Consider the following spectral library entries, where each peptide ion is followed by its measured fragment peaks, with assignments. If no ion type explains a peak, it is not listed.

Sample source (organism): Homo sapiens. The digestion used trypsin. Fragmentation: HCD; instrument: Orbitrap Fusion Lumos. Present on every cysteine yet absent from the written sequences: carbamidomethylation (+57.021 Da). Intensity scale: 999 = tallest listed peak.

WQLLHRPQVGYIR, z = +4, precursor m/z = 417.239
136.076 313 Imm-Y
158.093 81 y1-NH3+
159.092 529 Imm-W
175.119 492 y1+
226.119 184 internal-PQ
251.151 87 internal-LH
271.177 125 y2-NH3+
288.203 271 y2+
294.166 104 internal-HR
298.120 78 b2-NH3+
375.881 221 y9+++
451.268 237 y3+
486.275 83 y8-NH3++
494.789 381 y8++
508.289 764 y4+
521.784 83 b8-NH3++
554.806 126 y9-NH3++
563.319 999 y9++
607.357 338 y5+
619.861 703 y10++
676.406 117 y11++
718.391 144 y6-NH3+
735.417 172 y6+
832.470 467 y7+
Estimated probability: 99%

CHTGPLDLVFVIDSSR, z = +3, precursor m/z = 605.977
110.071 173 Imm-H
120.081 999 Imm-F
155.082 354 internal-GP
175.119 444 y1+
219.150 266 internal-VF-CO
247.144 180 internal-VF
268.166 315 internal-GPL
298.096 135 b2+
349.183 417 y3+
391.166 125 b7++
447.710 131 b8++
464.210 350 y4+
577.296 798 y5+
676.364 534 y6+
781.331 733 b7+
823.432 959 y7+
876.401 127 b8-H2O+
894.414 596 b8+
922.505 150 y8+
993.483 344 b9+
Estimated probability: 99%